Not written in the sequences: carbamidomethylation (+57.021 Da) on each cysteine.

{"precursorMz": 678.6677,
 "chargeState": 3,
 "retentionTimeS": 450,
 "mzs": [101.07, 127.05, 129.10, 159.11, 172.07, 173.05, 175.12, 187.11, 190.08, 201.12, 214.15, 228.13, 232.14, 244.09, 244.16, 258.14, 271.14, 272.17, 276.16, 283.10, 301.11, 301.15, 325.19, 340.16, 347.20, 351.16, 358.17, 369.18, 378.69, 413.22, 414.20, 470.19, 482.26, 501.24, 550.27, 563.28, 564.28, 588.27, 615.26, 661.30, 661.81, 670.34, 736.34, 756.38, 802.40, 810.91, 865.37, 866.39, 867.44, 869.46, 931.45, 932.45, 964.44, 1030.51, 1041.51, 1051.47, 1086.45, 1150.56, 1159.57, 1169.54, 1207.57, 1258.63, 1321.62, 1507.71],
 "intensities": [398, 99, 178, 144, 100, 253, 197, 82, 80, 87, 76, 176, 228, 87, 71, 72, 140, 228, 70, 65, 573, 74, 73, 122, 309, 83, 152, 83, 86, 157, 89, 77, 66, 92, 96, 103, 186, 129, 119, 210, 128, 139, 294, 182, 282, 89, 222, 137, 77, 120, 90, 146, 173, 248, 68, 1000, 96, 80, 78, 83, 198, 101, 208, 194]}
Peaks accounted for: 276.16 [y2] | 413.22 [y3] | 550.27 [y4] | 340.16 [y5 2+] | 736.34 [y6] | 865.37 [y7] | 964.44 [y8] | 1051.47 [y9] | 1150.56 [y10] | 1207.57 [y11] | 1321.62 [y12] | 661.30 [y12 2+] | 1507.71 [y14] | 810.91 [y15 2+] | 867.44 [y16 2+] | 173.05 [b2] | 301.11 [b3] | 414.20 [b4] | 129.10 [y1-H2O] | 258.14 [y2-H2O] | 283.10 [b3-H2O] | 802.40 [b16-H2O 2+] | 159.11 [int(SV-CO)] | 172.07 [int(NG)] | 187.11 [int(SV)] | 201.12 [int(LS)] | 244.09 [int(DQ)] | 271.14 [int(VNG)] | 301.15 [int(SVN)] | 358.17 [int(SVNG)] | 101.07 [Q immonium]
Putative IDs:
#1 GDQLLSVNGVSVEGEHHEK (confidence 99%)
Modifications: none; Molecular formula: C85H136N26O32; Calculated monoisotopic mass: 2032.9814 Da; Mass error: -0.1 ppm; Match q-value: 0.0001; Order not fixed by the main ion series: G1-D2, S6-V7, E18-K19

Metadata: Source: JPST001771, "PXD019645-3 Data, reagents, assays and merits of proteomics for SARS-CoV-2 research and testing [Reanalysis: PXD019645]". Sample conditions: material: cells. The digest was prepared with trypsin. Instrument: Orbitrap Fusion Lumos.